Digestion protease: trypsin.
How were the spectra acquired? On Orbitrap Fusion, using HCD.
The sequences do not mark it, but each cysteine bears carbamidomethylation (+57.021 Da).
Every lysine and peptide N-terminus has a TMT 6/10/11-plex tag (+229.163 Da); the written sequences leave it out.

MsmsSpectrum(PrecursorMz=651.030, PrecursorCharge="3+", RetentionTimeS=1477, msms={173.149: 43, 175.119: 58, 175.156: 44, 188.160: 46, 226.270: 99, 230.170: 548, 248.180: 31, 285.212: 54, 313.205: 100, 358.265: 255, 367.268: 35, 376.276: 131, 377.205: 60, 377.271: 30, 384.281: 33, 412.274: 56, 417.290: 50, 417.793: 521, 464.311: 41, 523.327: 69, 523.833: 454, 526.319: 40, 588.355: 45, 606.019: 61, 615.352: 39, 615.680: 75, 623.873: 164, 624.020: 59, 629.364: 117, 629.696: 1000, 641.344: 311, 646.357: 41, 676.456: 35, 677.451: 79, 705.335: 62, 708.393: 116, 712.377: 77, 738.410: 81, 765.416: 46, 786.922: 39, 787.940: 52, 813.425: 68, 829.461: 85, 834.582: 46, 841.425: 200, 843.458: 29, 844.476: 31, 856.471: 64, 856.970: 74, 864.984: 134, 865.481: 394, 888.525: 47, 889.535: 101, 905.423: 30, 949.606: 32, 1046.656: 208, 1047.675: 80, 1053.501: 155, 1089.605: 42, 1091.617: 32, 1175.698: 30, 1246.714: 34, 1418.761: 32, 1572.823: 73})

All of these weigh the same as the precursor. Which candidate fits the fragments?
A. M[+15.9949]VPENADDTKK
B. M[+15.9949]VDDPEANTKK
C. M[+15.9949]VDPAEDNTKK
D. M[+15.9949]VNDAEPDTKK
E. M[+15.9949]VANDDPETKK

D, which is M[+15.9949]VNDAEPDTKK. Totals of matched b and y ions: 8 for A, 7 for B, 7 for C, 15 for D and 9 for E.

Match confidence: 99%
Annotated peaks: 230.17 is whole tag, 358.27 is y1-18, 367.27 is y2(2+), 376.28 is y1, 377.21 is b1, 412.27 is b2-64, 417.79 is y3(2+), 523.83 is y5(2+), 526.32 is b3-64, 588.36 is y6(2+), 623.87 is y7(2+), 629.70 is prec-64(3+), 641.34 is b4-64, 705.34 is b4, 712.38 is b5-64, 738.41 is y9(2+), 787.94 is y10(2+), 834.58 is y3, 841.43 is b6-64, 905.42 is b6, 949.61 is y4, 1046.66 is y5, 1053.50 is b8-64, 1175.70 is y6